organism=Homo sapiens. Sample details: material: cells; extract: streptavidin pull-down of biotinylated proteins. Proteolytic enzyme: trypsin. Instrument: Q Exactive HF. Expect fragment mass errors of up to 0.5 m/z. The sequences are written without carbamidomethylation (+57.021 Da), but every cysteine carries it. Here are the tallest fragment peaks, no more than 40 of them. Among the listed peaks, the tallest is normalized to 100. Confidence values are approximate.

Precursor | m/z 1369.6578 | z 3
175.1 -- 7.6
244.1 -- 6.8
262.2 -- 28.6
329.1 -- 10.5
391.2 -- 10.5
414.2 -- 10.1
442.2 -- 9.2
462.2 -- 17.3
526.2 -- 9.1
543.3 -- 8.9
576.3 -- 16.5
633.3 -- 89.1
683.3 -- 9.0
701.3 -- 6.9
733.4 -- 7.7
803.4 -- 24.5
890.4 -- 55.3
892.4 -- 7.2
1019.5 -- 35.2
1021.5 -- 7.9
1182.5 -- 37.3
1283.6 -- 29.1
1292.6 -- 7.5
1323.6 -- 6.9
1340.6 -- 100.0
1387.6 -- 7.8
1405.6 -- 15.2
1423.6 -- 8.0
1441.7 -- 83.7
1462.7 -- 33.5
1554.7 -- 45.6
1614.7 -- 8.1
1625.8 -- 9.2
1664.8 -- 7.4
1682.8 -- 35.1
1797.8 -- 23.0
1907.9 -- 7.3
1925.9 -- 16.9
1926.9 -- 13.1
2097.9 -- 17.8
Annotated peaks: none
Top hit: not identified
Neutral mass: 4105.952 Da